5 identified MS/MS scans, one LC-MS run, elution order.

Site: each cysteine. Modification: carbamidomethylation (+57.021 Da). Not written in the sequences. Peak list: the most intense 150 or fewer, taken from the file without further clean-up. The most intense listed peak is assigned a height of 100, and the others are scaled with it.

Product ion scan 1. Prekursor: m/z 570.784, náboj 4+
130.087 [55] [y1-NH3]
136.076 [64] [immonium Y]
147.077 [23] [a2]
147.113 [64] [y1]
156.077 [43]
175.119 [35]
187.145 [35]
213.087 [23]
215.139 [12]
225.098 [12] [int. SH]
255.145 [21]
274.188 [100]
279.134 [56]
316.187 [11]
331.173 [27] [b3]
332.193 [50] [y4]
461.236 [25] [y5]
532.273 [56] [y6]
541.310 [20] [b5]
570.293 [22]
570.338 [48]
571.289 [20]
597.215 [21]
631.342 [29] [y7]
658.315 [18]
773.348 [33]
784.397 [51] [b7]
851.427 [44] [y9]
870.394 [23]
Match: SSRPIQDSHGNLHGYVAEGGAK, good
Formula: C96H150N32O33
Bond coverage: 9 of 21
Protein's organism: Equus caballus
Order taken from the database: S1-R3, P4-I5, Q6-D7, S8-H13, G14-Y15, G19-A21

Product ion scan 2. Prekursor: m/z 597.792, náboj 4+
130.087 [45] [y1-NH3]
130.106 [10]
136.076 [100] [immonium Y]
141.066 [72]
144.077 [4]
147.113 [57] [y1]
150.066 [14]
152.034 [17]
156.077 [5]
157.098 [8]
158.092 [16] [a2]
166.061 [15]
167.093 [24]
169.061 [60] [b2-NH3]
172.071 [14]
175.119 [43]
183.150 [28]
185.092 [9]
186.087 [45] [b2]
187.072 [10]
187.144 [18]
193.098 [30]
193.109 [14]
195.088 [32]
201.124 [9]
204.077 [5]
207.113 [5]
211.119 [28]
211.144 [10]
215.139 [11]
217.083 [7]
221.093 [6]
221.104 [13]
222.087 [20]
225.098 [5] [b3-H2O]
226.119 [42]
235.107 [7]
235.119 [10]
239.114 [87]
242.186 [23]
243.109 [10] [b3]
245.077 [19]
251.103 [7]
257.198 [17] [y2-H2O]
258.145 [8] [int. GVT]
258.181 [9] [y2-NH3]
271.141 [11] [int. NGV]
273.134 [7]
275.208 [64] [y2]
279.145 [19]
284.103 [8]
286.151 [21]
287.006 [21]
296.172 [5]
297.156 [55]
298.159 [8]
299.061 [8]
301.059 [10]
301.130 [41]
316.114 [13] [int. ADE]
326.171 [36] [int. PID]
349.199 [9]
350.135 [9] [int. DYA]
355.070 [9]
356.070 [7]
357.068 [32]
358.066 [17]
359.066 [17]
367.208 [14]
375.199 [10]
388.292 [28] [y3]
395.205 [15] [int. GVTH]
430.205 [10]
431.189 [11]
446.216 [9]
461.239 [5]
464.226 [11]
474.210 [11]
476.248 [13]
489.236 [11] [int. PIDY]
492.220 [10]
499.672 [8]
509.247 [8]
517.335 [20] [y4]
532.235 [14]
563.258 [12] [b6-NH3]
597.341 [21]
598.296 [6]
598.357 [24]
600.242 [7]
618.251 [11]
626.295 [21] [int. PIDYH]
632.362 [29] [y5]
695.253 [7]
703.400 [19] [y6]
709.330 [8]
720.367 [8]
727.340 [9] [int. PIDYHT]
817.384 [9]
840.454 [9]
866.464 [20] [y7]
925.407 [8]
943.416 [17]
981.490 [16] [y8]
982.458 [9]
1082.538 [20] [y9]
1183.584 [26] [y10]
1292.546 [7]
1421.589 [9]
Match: ANGVTHPIDYHTTDYADEIKK, firm
Formula: C105H158N28O36
Bond coverage: 12 of 20
Protein's organism: Equus caballus
Order taken from the database: A1-N2, V4-H11

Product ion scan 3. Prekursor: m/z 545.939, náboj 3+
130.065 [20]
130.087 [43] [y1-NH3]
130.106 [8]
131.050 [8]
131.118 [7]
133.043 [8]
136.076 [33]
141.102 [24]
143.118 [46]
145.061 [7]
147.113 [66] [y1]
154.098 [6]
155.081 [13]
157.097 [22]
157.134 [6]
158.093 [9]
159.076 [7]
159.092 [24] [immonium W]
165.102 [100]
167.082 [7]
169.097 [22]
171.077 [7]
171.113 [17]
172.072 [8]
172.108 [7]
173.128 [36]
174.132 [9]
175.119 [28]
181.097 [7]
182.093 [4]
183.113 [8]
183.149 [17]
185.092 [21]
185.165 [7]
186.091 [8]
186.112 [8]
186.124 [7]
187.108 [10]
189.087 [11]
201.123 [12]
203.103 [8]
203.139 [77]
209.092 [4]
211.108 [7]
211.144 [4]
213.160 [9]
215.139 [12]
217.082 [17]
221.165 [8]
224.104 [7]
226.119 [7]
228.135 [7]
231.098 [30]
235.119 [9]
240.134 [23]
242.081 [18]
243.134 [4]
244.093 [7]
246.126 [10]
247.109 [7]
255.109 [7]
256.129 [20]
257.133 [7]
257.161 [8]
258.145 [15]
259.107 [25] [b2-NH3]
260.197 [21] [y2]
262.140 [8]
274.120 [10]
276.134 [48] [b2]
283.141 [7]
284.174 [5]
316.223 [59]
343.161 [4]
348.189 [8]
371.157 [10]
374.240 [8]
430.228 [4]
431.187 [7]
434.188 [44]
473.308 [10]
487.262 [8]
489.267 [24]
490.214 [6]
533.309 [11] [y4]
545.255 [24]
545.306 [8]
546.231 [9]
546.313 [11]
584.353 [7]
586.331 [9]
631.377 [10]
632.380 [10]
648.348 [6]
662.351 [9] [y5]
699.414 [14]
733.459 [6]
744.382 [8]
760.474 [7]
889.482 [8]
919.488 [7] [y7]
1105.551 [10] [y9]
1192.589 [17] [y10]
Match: FQAPSGEEKESWIK, firm
Formula: C74H110N18O24
Bond coverage: 8 of 13
Order taken from the database: F1-Q2, A3-P4, G6-E7, E8-K9, S11-W12

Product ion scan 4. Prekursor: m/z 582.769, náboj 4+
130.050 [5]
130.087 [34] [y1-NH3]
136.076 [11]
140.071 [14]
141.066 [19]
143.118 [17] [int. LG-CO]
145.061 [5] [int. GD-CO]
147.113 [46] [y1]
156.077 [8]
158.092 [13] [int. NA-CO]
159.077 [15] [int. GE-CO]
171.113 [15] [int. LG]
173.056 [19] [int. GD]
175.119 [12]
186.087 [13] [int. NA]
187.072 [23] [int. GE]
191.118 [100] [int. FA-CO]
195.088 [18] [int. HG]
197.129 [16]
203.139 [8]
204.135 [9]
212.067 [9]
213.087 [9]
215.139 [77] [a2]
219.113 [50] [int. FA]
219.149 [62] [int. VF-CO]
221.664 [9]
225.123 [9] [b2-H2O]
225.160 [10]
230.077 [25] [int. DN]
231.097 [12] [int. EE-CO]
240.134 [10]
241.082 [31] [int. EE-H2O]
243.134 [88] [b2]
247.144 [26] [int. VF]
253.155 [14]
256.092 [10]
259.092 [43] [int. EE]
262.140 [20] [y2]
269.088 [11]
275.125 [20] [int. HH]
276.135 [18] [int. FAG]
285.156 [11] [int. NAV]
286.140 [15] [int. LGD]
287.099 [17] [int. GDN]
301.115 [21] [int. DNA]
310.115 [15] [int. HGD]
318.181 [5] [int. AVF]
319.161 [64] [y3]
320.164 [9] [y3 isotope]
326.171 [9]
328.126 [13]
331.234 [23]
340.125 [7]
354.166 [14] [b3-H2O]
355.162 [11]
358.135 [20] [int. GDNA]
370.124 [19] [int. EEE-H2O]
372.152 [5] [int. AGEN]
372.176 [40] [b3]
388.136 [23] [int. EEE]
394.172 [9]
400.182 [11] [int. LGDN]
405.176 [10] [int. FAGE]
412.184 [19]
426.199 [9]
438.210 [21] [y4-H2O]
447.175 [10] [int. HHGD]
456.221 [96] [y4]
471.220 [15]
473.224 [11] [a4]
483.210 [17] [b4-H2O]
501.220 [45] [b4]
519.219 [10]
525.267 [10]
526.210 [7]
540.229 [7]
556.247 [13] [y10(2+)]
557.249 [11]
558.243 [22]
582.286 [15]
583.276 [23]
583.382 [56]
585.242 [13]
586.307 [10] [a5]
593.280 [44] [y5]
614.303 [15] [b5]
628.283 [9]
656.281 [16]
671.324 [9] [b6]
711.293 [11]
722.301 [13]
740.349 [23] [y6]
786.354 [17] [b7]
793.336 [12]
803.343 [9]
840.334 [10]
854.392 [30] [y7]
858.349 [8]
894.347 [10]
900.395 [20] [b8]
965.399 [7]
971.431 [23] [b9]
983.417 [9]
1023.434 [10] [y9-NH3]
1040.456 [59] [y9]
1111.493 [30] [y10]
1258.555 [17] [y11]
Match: IEEELGDNAVFAGENFHHGDK, firm
Formula: C101H146N28O36
Bond coverage: 18 of 20
Protein's organism: Saccharomyces cerevisiae
Order taken from the database: I1-E2, G13-E14

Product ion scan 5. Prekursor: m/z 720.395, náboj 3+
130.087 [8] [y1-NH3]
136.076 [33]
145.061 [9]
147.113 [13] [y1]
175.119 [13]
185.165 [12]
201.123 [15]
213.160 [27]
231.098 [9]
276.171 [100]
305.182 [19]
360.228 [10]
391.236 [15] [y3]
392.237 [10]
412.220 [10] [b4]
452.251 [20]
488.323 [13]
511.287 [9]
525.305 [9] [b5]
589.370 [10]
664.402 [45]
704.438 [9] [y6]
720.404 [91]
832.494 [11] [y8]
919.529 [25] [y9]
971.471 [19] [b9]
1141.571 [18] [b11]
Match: KGEPITTEDLGVSGALTVLMK, good
Formula: C94H163N23O32S
Bond coverage: 9 of 20
Protein's organism: Equus caballus
Order taken from the database: K1-P4, T6-D9, L10-G11, G14-A15, L16-V18, L19-M20

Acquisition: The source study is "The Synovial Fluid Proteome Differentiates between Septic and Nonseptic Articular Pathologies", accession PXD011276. In terms of species, the sample is from Equus caballus. Conditions of this sample: material: synovial fluid; health: healthy; collection: post mortem, abattoir; extract: ProteoMiner low-abundance protein enrichment, on-bead tryptic digest. Protease used: trypsin. The experiment used Q Exactive as its mass spectrometer.